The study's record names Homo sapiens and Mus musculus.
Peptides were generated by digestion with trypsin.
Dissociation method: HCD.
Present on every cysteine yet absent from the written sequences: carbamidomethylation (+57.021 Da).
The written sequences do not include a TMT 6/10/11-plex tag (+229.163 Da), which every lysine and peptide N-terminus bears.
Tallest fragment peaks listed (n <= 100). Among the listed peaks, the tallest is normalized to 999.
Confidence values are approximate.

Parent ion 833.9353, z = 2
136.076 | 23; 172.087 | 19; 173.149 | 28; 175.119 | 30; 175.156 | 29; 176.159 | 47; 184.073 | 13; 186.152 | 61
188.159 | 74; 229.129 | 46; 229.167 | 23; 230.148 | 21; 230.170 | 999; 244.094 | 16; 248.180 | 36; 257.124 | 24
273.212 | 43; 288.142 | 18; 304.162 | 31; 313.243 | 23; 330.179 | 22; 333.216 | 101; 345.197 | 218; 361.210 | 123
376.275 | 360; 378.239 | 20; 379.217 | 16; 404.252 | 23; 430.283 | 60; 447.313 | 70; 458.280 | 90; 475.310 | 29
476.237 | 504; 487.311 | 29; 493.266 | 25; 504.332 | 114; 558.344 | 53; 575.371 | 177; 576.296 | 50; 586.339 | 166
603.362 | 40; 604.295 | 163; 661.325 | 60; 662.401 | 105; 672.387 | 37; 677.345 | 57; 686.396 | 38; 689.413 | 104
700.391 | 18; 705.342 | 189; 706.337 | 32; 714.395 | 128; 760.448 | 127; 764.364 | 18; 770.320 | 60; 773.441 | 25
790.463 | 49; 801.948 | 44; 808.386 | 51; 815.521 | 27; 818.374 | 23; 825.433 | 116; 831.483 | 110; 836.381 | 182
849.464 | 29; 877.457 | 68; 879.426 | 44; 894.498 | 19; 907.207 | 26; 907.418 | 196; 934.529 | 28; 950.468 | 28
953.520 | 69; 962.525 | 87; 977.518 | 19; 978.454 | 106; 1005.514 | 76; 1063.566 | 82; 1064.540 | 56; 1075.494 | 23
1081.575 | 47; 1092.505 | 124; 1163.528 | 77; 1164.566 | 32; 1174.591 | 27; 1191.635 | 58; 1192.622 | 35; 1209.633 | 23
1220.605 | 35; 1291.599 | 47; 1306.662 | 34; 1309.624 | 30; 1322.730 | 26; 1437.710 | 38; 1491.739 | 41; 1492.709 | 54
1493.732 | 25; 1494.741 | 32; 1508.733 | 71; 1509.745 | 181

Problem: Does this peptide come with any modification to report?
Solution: No.

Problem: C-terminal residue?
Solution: Lysine, K.

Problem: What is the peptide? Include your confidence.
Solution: MDQTMAANAQK (confidence 0.99)

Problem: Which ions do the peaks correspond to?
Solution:
mz,ion
230.170,intact tag
244.094,DQ internal
257.124,AAN internal
333.216,a1
361.210,b1
376.275,y1
476.237,b2
487.311,y2-NH3
504.332,y2
558.344,y3-NH3
575.371,y3
576.296,a3
604.295,b3
672.387,y4-NH3
677.345,a4
689.413,y4
705.342,b4
760.448,y5
808.386,a5
818.374,b5-H2O
831.483,y6
836.381,b5
879.426,a6
907.418,b6
962.525,y7
978.454,b7
1063.566,y8
1092.505,b8
1163.528,b9
1191.635,y9
1291.599,b10
1306.662,y10

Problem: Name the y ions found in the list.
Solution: y1, y2, y3, y4, y5, y6, y7, y8, y9 and y10.

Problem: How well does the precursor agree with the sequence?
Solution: The deviation from the calculated m/z of 833.9365 is -1.4 ppm.

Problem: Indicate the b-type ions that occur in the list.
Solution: b1, b2, b3, b4, b5, b6, b7, b8, b9 and b10.

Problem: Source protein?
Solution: UMP-CMP kinase (CMPK1, P30085, Homo sapiens), residues 76 to 86 (other genes whose proteins hold it: 1).